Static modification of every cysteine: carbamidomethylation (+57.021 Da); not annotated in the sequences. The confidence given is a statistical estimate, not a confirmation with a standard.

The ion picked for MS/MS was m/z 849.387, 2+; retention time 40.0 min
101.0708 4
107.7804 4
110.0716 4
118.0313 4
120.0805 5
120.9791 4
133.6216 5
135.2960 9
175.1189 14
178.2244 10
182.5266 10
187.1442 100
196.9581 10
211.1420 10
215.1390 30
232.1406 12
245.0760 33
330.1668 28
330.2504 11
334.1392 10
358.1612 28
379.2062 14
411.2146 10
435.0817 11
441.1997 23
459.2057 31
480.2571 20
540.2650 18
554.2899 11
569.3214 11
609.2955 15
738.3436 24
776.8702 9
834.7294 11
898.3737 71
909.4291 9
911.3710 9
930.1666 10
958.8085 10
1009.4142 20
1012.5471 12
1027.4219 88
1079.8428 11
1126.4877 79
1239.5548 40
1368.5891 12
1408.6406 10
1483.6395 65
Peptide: TIDELVECEETFGR
Reliability: near certain
Molecular formula: C71H112N18O28S | Backbone bonds with an ion: 12 of 13 | Precursor neutral mass: 1696.759 Da | Residues the ladder does not order: T1-I2
Fragment annotation: imm F at 120.08, y1 at 175.12, a2 at 187.14, b2 at 215.14, y2 at 232.14, int DE at 245.08, b3 at 330.17, int IDE at 358.16, y3 at 379.21, b4-H2O at 441.20, b4 at 459.21, y4 at 480.26, b5-H2O at 554.29, y5 at 609.30, y6 at 738.34, y7 at 898.37, y8-H2O at 1009.41, y8 at 1027.42, y9 at 1126.49, y10 at 1239.55, y12 at 1483.64

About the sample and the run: Conditions of this sample: run type: standard. Fragmentation | HCD. Material: synthetic peptides.